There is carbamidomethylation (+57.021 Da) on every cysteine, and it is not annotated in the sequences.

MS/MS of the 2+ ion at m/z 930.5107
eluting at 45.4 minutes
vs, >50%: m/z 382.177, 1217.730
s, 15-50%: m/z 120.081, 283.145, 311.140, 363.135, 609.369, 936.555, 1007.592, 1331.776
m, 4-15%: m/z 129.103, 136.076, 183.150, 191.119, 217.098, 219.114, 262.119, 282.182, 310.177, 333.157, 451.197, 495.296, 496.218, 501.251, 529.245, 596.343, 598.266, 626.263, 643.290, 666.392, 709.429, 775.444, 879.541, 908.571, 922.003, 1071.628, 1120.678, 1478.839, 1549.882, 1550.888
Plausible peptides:
1. FYAFNPLAGGLLTGKYK, confident
Modified residues: none
Formula: C91H134N20O22
Calculated mass: 1858.9982 Da
Mass error: +4.7 ppm
Explained intensity: 91%
Cleavages seen: 12 of 16
Precursor neutral mass: 1859.007 Da
Peak assignments:
ion	m/z
y2	310.177
y4	495.296
y5	596.343
y6	709.429
y8	879.541
y9	936.555
y10	1007.592
y11	1120.678
y12	1217.730
y12(2+)	609.369
y13	1331.776
y13(2+)	666.392
y14	1478.839
y15	1549.882
y15(2+)	775.444
b2	311.140
b3	382.177
b4	529.245
b5	643.290
y1-H2O	129.103
b5-NH3	626.263
a2	283.145
a4	501.251
prec-NH3(2+)	922.003
internal AF-CO	191.119
internal AF	219.114
internal FN	262.119
internal PLA	282.182
internal AFN	333.157
internal YAFN	496.218
imm F	120.081
imm Y	136.076
y15 M+1	1550.888

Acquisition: The material is from Homo sapiens. The digest was prepared with trypsin. Precursors were fragmented using HCD.